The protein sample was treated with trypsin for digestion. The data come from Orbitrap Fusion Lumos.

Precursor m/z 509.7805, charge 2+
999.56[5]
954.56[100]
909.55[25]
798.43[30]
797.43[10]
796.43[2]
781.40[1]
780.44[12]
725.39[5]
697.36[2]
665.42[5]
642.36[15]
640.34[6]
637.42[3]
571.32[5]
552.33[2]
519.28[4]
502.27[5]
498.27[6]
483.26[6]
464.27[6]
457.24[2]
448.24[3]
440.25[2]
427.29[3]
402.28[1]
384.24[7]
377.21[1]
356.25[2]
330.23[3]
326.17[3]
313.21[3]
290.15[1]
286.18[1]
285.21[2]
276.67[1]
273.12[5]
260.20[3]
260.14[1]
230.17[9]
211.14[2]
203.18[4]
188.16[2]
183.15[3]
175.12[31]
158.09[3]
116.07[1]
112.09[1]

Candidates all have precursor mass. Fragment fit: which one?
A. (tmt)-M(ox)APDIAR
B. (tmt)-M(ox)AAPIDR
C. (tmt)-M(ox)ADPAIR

B fits best. Ion types: b and y; matched: 5 for A, 7 for B and 5 for C.

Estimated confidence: very strong, 99%
Fragment ions: 112.09 (Imm-R-NH3), 158.09 (y_1-NH3), 175.12 (y_1), 230.17 (whole tag), 273.12 (y_2-NH3), 290.15 (y_2), 326.17 (int PID), 377.21 (b_1), 384.24 (b_2-CH4SO), 448.24 (b_2), 483.26 (y_4-NH3), 519.28 (b_3), 552.33 (b_4-CH4SO), 571.32 (y_5), 642.36 (y_6), 665.42 (b_5-CH4SO), 780.44 (b_6-CH4SO)